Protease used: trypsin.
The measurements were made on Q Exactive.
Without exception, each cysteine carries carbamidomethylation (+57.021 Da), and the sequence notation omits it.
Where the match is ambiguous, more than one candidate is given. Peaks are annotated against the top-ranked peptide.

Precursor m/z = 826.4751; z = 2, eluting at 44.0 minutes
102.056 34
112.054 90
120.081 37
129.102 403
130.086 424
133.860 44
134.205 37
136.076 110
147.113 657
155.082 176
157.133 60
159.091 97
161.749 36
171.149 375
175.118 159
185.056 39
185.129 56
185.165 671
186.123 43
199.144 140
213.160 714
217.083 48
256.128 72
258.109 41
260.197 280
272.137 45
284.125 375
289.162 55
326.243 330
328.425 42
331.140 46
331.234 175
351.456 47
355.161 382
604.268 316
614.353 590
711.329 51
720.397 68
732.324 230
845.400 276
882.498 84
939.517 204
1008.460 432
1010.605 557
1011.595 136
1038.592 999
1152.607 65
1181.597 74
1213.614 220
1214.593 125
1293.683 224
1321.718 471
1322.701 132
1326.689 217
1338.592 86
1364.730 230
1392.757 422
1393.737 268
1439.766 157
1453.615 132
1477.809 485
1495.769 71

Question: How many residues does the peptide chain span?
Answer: 16 amino acid residues.

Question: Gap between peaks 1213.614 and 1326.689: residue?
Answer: A gap of 113.075 fits leucine or isoleucine (L/I), residue mass 113.084.

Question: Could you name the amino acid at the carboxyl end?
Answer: It is lysine (K).

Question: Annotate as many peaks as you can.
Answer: 147.113 is y1 +K | 260.197 is y2 +I | 331.234 is y3 +A | 614.353 is y6 +PGE | 1213.614 is y12 | 1326.689 is y13 +I | 1439.766 is y14 +I | 720.397 is y14++ | 213.160 is b2 +VI | 326.243 is b3 +I | 882.498 is b8 | 939.517 is b9 +G | 1038.592 is b10 +V | 1321.718 is b13 +PGE | 1392.757 is b14 +A | 129.102 is y1-H2O | 130.086 is y1-NH3 | 185.165 is a2 | 155.082 is int(PG) | 157.133 is int(AI-CO) | 185.129 is int(AI) | 258.109 is int(GEA) | 272.137 is int(DR) | 284.125 is int(PGE) | 355.161 is int(PGEA) | 102.056 is E immonium

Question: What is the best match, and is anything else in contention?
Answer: VIIIGDRDGVPGEAIK - 99%

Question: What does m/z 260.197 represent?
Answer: At m/z 260.197 the ion is y2, which denotes the last 2 residues (IK), charge 1+.